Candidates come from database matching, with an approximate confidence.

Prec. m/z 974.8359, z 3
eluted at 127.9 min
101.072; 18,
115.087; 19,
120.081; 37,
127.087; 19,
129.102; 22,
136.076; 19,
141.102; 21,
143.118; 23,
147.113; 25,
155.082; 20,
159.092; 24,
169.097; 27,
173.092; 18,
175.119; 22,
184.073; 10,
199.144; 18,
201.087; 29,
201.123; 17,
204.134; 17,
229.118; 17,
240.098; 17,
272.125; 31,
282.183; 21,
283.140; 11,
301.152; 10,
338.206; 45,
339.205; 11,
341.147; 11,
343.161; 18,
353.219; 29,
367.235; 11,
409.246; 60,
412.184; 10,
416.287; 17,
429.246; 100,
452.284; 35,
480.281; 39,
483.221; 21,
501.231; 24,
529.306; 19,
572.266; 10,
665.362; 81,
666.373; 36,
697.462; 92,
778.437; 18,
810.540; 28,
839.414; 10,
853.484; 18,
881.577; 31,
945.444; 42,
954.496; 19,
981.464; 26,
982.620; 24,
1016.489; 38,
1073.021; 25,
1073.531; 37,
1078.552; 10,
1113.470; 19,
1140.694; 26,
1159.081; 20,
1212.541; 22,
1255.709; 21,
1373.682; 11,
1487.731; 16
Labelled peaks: 147.113 y1 +K, 416.287 y4 +AVV, 697.462 y7 +PAL, 810.540 y8 +L, 881.577 y9 +A, 982.620 y10 +T, 1140.694 y12 +GT, 201.087 b2 +AE, 272.125 b3 +A, 343.161 b4 +A, 501.231 b6 +SA, 572.266 b7 +A, 1113.470 b12, 1212.541 b13 +V, 129.102 y1-H2O, 412.184 b5-H2O, 483.221 b6-H2O, 173.092 a2, 282.183 ALP internal, 301.152 AASA internal, 353.219 ALPA internal, 367.235 PAVV internal, 452.284 PALAV internal, 101.072 imm Q
Ranked matches: {"AEAASAAEDEPAVVVEQDGTTALPALAVVK": 0.99}
Mods: none
Molecular formula: C126H208N32O47
Matched intensity: 36%
Bond coverage: 14 of 29
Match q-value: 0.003
Source protein: Uncharacterized protein (D9Q98_009406, A0A9D4TPQ8)
Protein's organism: Chlorella vulgaris
Measured neutral mass: 2921.486 Da

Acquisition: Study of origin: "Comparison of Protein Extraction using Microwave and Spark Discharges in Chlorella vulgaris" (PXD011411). The sample was prepared from Chlorella vulgaris. The proteins underwent trypsin digestion. Spectra were recorded on Q Exactive using HCD fragmentation.